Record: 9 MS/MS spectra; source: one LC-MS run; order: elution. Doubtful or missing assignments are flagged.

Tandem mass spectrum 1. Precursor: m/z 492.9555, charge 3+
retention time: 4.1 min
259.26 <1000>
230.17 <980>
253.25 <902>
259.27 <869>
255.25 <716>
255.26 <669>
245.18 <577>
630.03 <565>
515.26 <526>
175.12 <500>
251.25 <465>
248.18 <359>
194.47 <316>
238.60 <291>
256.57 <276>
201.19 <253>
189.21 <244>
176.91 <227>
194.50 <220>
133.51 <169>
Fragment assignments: -
Possible identities: no reliable match

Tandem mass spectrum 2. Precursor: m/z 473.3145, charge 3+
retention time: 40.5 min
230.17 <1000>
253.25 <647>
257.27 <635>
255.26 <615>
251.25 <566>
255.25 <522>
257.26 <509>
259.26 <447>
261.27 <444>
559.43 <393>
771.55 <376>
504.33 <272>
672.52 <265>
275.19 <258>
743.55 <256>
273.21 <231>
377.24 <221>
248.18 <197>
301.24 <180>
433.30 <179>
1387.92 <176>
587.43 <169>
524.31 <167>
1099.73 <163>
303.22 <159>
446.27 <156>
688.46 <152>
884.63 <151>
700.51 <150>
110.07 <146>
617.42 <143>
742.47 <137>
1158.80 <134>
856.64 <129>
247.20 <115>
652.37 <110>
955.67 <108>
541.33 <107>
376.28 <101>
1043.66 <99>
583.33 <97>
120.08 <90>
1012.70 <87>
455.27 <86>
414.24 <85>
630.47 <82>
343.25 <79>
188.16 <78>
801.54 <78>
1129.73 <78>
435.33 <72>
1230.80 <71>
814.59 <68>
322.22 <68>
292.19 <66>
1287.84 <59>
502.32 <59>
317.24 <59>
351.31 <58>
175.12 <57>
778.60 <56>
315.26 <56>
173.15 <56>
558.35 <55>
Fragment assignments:
y1 +K(tmt) 376.28
y2 +G 433.30
b1 +(tmt)-I 343.25
b2 +K(tmt) 700.51
a1 315.26
a2 672.52
tag ion 230.17
Possible identities:
  (tmt)-IK(tmt)EVGGK(tmt): very low

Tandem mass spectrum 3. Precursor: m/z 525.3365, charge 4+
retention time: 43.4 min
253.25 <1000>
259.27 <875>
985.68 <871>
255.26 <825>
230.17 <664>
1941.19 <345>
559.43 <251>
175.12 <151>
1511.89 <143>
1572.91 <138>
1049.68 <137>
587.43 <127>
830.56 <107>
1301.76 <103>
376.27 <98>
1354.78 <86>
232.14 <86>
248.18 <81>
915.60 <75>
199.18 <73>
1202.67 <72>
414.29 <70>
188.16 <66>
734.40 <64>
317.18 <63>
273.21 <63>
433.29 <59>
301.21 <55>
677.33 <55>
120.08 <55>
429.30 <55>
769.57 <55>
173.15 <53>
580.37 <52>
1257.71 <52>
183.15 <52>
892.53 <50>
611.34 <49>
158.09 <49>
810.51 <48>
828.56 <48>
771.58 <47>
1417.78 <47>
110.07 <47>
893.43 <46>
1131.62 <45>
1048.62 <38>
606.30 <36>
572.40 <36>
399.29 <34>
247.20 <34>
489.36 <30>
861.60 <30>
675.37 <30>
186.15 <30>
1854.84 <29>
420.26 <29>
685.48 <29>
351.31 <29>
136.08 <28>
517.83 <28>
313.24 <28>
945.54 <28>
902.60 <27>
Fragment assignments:
y1 +K(tmt) 376.27
y2 +G 433.29
y3 +F 580.37
y7 1301.76
y9 +PI 1511.89
b1 +(tmt)-K(tmt) 587.43
b3(2+) +PI 399.29
a1 559.43
a3 769.57
imm F 120.08
imm Y 136.08
tag ion 230.17
Possible identities:
  (tmt)-K(tmt)PIYSNK(tmt)FGK(tmt): moderate

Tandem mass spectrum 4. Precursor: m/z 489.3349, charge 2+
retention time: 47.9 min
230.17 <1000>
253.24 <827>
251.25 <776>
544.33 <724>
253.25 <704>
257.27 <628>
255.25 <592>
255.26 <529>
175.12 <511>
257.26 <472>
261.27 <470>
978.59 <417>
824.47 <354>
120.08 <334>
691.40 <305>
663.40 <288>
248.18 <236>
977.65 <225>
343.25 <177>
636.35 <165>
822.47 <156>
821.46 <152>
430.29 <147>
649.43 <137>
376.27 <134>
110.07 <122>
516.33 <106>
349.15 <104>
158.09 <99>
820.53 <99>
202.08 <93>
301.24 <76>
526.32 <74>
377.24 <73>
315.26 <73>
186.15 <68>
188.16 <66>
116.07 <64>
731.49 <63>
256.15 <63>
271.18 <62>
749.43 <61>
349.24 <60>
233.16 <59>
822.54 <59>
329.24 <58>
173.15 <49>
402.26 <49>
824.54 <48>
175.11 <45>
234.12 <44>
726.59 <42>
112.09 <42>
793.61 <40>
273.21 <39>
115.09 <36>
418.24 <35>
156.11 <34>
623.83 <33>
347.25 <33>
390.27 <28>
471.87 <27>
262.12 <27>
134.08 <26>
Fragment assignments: -
Possible identities: not identified

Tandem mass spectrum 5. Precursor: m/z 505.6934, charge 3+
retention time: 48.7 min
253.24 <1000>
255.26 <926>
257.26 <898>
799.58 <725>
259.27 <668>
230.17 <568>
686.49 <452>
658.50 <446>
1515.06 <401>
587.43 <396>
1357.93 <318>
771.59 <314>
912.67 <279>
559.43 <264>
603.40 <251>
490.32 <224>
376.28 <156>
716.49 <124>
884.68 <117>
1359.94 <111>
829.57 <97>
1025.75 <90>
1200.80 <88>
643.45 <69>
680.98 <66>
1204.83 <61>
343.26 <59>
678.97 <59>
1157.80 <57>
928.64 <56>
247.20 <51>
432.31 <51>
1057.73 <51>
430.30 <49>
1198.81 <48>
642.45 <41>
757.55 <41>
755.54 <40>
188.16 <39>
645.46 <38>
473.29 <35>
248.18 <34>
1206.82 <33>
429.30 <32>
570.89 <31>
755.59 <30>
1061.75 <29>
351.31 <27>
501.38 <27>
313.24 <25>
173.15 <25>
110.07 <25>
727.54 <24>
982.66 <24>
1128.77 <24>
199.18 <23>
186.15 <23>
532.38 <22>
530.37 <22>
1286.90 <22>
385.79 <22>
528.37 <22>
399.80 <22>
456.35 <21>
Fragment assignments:
y1 +K(tmt) 376.28
y3 +NL 603.40
y4 +L 716.49
y5 +I 829.57
y6 +V 928.64
b1 +(tmt)-K(tmt) 587.43
b2 +V 686.49
b3 +I 799.58
b4 +L 912.67
a1 559.43
a2 658.50
a3 771.59
parent 1515.06
tag ion 230.17
Possible identities:
  (tmt)-K(tmt)VILNLK(tmt): very low
  (tmt)-K(tmt)VINLLK(tmt): very low
  (tmt)-K(tmt)VLNIIK(tmt): very low
  (tmt)-K(tmt)VLNLLK(tmt): very low

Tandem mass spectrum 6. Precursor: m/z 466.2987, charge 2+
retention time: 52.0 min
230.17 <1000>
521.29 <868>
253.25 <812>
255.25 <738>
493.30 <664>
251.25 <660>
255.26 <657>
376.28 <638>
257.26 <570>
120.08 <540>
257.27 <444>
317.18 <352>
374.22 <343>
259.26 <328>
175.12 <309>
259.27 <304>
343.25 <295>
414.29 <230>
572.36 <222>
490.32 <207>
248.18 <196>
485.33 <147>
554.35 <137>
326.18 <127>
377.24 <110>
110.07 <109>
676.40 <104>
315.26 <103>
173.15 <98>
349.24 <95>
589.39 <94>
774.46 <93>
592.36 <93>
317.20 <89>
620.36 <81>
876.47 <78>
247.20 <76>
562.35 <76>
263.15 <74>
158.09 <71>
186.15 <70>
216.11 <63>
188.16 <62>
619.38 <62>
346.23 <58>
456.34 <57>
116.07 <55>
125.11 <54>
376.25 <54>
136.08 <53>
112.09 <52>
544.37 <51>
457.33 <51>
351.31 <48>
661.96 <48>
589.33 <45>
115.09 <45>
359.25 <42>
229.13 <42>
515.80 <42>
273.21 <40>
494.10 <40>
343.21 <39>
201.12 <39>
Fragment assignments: -
Possible identities: no confident match

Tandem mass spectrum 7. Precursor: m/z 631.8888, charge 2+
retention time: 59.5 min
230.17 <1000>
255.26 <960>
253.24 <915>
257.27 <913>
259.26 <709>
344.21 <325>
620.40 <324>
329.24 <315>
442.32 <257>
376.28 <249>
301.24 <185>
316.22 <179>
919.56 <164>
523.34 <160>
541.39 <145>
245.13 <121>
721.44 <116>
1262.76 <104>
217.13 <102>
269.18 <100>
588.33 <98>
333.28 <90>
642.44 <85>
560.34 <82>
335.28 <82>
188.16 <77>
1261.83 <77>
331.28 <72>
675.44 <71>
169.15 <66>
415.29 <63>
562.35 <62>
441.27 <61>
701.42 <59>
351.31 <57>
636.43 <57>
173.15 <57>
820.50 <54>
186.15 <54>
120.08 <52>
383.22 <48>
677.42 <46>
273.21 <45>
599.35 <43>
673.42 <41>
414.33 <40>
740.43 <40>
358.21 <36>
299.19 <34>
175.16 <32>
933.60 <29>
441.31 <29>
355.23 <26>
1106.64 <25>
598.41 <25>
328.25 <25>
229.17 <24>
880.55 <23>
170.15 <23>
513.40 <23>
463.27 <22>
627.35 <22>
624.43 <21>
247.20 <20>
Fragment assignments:
y1 +K(tmt) 376.28
y2 +W 562.35
y3 +L 675.44
b1 +(tmt)-V 329.24
b4 +MAG 588.33
b5 +L 701.42
a1 301.24
a4 560.34
a5 673.42
parent 1262.76
tag ion 230.17
Possible identities:
  (tmt)-VMAGLWK(tmt): low
Another precursor seems to contribute: (tmt)-VIVTPFK(tmt) (2+), giving b2 442.32, y2 523.34, b3 541.39, y3 620.40, b4 642.44, y4 721.44, y6 933.60

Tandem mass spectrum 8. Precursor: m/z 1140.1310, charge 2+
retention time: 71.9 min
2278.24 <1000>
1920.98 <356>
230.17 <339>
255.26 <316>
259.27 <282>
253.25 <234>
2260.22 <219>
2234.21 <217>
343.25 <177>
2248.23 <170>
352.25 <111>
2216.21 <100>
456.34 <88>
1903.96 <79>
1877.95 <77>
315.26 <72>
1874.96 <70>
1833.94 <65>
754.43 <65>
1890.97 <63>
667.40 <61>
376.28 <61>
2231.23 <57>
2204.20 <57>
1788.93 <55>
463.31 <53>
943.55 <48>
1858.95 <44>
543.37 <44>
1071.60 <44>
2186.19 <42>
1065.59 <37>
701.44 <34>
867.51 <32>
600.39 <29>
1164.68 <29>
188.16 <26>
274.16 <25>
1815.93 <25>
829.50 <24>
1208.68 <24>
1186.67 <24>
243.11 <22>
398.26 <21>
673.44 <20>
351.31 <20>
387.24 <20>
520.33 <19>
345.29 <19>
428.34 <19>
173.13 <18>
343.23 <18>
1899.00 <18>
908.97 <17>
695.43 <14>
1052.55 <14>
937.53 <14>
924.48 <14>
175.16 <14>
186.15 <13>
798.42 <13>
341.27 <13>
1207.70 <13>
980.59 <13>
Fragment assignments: -
Possible identities: unknown

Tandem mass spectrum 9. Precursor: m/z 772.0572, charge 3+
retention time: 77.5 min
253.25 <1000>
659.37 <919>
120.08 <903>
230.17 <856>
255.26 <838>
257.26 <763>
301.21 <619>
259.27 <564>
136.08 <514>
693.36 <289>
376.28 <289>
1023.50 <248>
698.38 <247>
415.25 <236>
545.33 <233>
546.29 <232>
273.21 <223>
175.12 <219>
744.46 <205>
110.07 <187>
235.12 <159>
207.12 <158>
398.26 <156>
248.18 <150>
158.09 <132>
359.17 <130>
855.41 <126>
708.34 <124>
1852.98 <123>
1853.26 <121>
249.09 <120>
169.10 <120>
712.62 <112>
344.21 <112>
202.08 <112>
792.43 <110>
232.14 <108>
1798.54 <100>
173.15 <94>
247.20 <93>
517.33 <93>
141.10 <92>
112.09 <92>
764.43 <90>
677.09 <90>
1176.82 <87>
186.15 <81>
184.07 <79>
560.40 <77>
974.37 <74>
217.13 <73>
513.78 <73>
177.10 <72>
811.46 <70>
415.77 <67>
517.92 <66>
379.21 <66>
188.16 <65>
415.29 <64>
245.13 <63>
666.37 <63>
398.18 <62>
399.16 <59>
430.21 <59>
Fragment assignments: -
Possible identities: unassigned

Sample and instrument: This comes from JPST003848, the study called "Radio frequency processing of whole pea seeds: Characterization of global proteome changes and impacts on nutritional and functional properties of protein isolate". The sample material stems from Lathyrus oleraceus subsp. oleraceus. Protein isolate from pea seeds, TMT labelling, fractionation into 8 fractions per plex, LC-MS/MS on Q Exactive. Experimental condition: material: seed protein isolate. Proteolysis was carried out with trypsin. Instrument = Q Exactive.